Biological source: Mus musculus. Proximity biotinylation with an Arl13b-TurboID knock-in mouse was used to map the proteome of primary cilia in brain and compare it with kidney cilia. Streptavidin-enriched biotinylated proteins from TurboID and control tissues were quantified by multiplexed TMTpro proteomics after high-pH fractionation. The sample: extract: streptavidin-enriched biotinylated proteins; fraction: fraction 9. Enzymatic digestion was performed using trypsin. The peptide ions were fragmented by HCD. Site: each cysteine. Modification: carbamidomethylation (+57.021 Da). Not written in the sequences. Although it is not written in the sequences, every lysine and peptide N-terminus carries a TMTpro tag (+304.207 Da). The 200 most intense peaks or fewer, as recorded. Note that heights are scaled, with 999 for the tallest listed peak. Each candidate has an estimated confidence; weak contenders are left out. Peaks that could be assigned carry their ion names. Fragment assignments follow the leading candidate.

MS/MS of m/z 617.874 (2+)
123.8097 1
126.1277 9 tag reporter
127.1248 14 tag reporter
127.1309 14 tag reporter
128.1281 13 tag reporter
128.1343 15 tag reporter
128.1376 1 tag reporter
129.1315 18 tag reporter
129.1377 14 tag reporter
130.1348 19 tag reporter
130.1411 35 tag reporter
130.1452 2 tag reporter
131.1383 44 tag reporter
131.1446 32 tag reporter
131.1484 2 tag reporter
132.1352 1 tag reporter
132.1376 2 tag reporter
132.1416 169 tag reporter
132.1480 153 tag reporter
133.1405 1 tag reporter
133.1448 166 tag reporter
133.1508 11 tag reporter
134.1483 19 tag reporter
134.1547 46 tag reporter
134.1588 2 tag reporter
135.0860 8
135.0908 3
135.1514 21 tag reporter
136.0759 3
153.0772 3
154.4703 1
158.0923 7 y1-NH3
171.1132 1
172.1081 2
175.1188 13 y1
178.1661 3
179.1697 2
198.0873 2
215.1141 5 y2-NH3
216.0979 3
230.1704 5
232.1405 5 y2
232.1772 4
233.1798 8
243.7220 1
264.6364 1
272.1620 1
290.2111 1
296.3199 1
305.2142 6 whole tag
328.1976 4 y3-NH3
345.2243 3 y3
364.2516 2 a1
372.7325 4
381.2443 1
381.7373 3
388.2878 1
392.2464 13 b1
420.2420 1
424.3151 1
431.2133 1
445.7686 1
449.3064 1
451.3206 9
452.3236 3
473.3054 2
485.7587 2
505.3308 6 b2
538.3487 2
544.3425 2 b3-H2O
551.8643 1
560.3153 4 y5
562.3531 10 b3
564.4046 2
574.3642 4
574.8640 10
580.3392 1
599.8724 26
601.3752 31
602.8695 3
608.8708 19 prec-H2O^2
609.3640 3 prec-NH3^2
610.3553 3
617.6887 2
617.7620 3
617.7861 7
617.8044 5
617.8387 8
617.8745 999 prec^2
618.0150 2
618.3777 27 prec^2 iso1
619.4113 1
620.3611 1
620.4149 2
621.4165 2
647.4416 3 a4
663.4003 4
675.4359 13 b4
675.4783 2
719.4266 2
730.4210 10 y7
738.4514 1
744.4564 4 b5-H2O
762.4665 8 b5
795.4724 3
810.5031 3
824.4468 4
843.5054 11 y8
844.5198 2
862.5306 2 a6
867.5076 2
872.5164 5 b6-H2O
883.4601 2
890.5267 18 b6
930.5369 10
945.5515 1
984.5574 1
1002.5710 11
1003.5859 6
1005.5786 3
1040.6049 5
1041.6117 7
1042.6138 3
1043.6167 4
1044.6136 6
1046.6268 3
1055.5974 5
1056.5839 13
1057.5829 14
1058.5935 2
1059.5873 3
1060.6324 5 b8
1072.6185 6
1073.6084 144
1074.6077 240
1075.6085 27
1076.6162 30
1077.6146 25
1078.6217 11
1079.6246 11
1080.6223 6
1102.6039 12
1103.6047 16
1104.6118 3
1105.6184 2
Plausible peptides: {"SLGLSQIGR": "99%"}
Chemical formula: C47[13C]7H96N14[15N]2O16
Explained intensity: 70%
Cleavages seen: 8 of 8
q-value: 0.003
Taxon: Mus musculus
Cleavage: one end was not made by the enzyme
Residues the ladder does not order: none